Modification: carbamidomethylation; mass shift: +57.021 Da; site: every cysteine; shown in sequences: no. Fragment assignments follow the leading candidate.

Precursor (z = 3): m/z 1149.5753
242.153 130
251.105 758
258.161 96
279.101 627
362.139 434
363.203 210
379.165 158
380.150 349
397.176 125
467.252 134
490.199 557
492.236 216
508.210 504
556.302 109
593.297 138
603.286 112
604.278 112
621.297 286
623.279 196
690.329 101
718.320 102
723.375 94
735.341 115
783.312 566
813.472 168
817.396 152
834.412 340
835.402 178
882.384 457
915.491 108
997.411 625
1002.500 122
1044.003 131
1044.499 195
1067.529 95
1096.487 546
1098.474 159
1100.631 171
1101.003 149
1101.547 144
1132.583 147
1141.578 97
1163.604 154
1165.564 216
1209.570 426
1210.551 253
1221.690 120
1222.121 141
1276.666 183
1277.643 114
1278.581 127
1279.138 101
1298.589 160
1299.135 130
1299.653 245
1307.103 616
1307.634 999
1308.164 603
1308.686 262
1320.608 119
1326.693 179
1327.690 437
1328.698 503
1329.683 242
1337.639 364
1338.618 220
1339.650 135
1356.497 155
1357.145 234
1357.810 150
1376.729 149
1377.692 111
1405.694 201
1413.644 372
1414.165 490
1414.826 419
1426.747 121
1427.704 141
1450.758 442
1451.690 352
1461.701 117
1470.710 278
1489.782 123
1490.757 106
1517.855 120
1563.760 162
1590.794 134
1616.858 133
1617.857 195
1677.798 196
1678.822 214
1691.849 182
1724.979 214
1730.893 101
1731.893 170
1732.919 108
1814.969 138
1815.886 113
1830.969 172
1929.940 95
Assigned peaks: y4+ = 492.236 | y5+ = 623.279 | y6+ = 783.312 | y7+ = 882.384 | y8+ = 997.411 | y9+ = 1096.487 | y10+ = 1209.570 | y11+ = 1337.639 | y18++ = 1044.003 | b2+ = 279.101 | b3+ = 380.150 | b4+ = 508.210 | b5+ = 621.297 | b6+ = 735.341 | b7+ = 834.412 | y11-NH3+ = 1320.608 | b3-H2O+ = 362.139 | b4-H2O+ = 490.199 | b5-H2O+ = 603.286 | b5-NH3+ = 604.278 | b6-NH3+ = 718.320 | b10-NH3+ = 1101.547 | a2+ = 251.105 | a5+ = 593.297 | y18++ 13C = 1044.499
Candidate sequences:
* DYTQINVGNLELSANHNILQIVDVCMESEK [high, 99%]
Mods: only the fixed ones
Chemical formula: C146H236N40O52S2
Precursor error: +15.9 ppm
From protein: Probable ATP-dependent RNA helicase DDX17 (DDX17, Q92841)
Residues: 373-402

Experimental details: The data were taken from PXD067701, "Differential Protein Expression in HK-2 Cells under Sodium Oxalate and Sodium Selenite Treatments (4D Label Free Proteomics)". The sample derives from Homo sapiens. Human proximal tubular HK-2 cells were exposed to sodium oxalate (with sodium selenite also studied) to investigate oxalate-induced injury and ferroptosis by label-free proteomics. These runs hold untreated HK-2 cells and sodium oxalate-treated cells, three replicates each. Conditions of this sample: strain: HK-2; material: cells; treatment: sodium oxalate. Peptides were generated by digestion with trypsin. Instrument and fragmentation method: Q Exactive, HCD.